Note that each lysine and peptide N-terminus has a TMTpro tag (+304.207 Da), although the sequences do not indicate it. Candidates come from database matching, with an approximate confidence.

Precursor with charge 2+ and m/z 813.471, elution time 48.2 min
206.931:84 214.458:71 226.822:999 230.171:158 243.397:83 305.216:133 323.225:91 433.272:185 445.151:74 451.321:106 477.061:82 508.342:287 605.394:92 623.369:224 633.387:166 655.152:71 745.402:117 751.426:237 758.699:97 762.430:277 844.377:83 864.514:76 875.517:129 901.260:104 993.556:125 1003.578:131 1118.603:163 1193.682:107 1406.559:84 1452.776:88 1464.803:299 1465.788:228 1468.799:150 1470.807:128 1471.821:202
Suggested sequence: QTVEIQDGK (99%)
PTMs: only the fixed ones; Molecular formula: C58[13C]14H122N14[15N]4O23; Theoretical neutral mass: 1624.9281 Da; Intensity explained: 45%; Precursor neutral mass: 1624.927 Da; Residues whose order the peaks leave open: T2-V3
Identified fragments:
206.931 84 ?
214.458 71 ?
226.822 999 ?
230.171 158 ?
243.397 83 ?
305.216 133 cleaved tag
323.225 91 ?
433.272 185 b(1)
445.151 74 ?
451.321 106 y(1)
477.061 82 ?
508.342 287 y(2)
605.394 92 a(3)
623.369 224 y(3)
633.387 166 b(3)
655.152 71 ?
745.402 117 b(4)-NH3
751.426 237 y(4)
758.699 97 ?
762.430 277 b(4)
844.377 83 ?
864.514 76 y(5)
875.517 129 b(5)
901.260 104 ?
993.556 125 y(6)
1003.578 131 b(6)
1118.603 163 b(7)
1193.682 107 y(8)
1406.559 84 ?
1452.776 88 ?
1464.803 299 ?
1465.788 228 ?
1468.799 150 ?
1470.807 128 ?
1471.821 202 ?

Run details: The proteins underwent trypsin digestion. Instrument | Orbitrap Fusion Lumos.